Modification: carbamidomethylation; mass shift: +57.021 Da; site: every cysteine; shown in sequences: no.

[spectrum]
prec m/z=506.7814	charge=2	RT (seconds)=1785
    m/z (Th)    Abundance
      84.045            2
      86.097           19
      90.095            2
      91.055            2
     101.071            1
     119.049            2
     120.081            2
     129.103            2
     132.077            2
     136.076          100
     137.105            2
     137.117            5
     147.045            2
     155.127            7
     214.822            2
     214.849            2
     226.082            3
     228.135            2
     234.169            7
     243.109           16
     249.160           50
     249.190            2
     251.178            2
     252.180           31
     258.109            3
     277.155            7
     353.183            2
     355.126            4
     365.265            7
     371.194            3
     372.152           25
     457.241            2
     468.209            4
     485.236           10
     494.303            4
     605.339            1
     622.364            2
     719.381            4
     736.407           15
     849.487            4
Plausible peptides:
1. YLNQELPK[+8.0142]: 99%
PTMs: a heavy SILAC label on K8
Elemental formula: C40[13C]6H73N9[15N]2O14
Monoisotopic mass: 1011.5480 Da
Share of listed intensity explained: 90%
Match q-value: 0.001
Species: Mus musculus
Precursor neutral mass: 1011.548 Da
Residues the ladder does not order: none
Peak annotations:
155.127  y1
252.180  y2
365.265  y3
494.303  y4
622.364  y5
736.407  y6
849.487  y7
277.155  b2
137.117  y1-H2O
234.169  y2-H2O
605.339  y5-NH3
719.381  y6-NH3
249.160  a2
228.135  internal LN
243.109  internal NQ
258.109  internal QE
353.183  internal QEL-H2O
371.194  internal QEL
372.152  internal NQE
485.236  internal LNQE
84.045  immonium E-H2O
86.097  immonium L/I
101.071  immonium Q
136.076  immonium Y

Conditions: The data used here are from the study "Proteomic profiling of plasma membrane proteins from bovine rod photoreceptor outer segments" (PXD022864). Species listed for the study: Bos taurus and Mus musculus. The sample: material: retina serial section; section number: 6. Proteins were subjected to digestion with trypsin. Spectra were recorded on Q Exactive HF using HCD fragmentation.